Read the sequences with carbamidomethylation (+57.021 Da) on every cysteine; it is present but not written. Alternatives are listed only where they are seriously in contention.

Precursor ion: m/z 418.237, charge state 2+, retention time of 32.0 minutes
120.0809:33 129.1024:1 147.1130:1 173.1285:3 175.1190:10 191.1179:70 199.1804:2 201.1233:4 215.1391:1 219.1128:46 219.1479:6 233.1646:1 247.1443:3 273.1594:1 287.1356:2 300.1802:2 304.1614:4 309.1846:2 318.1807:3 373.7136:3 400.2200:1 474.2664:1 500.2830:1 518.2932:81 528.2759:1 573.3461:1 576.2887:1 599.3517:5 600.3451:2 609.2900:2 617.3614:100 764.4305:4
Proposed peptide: AFVTLER
Confidence: secure, 98%
PTMs: none
Elemental formula: C38H62N10O11
Explained intensity: 96%
Neutral mass: 834.459 Da
Order taken from the database: T4-L5
Assignments:
  120.08 immonium F
  173.13 int. VT-CO
  175.12 y1
  191.12 a2
  201.12 int. VT
  215.14 int. TL
  219.11 b2
  219.15 int. FV-CO
  247.14 int. FV
  287.14 y2-NH3
  300.18 y5-H2O(2+)
  304.16 y2
  309.18 y5(2+)
  318.18 b3
  373.71 y6-H2O(2+)
  400.22 y3-NH3
  500.28 y4-H2O
  518.29 y4
  599.35 y5-H2O
  617.36 y5
  764.43 y6

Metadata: Sample conditions: run type: standard. Which fragmentation method? HCD. Origin: chemical peptide synthesis.